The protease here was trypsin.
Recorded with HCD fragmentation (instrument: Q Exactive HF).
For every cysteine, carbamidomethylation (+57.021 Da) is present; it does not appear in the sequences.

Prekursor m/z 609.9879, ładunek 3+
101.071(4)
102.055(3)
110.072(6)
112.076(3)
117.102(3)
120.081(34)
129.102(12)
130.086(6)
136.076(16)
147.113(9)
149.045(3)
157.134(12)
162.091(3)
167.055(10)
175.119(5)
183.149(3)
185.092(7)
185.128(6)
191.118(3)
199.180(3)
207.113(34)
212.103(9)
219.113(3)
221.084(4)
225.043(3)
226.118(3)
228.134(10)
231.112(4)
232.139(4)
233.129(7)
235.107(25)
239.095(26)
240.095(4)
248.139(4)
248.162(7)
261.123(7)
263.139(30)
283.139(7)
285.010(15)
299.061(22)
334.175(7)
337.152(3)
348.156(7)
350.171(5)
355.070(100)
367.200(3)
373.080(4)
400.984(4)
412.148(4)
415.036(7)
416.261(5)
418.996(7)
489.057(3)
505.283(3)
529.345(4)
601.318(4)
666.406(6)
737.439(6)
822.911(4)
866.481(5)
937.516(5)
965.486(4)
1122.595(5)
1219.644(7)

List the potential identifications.
* SFVQFPNAAEAHLALGR | 0.99

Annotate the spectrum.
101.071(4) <imm(Q)>
102.055(3) <imm(E)>
110.072(6) <imm(H)>
112.076(3) <?>
117.102(3) <?>
120.081(34) <imm(F)>
129.102(12) <?>
130.086(6) <?>
136.076(16) <?>
147.113(9) <?>
149.045(3) <?>
157.134(12) <?>
162.091(3) <?>
167.055(10) <?>
175.119(5) <y1>
183.149(3) <?>
185.092(7) <?>
185.128(6) <?>
191.118(3) <?>
199.180(3) <?>
207.113(34) <a2>
212.103(9) <?>
219.113(3) <?>
221.084(4) <?>
225.043(3) <?>
226.118(3) <?>
228.134(10) <?>
231.112(4) <?>
232.139(4) <y2>
233.129(7) <?>
235.107(25) <b2>
239.095(26) <?>
240.095(4) <?>
248.139(4) <?>
248.162(7) <?>
261.123(7) <?>
263.139(30) <?>
283.139(7) <int PNA>
285.010(15) <?>
299.061(22) <?>
334.175(7) <b3>
337.152(3) <?>
348.156(7) <?>
350.171(5) <?>
355.070(100) <?>
367.200(3) <?>
373.080(4) <?>
400.984(4) <?>
412.148(4) <?>
415.036(7) <?>
416.261(5) <y4>
418.996(7) <?>
489.057(3) <?>
505.283(3) <?>
529.345(4) <y5>
601.318(4) <y12-H2O^2+>
666.406(6) <y6>
737.439(6) <y7>
822.911(4) <?>
866.481(5) <y8>
937.516(5) <y9>
965.486(4) <?>
1122.595(5) <y11>
1219.644(7) <y12>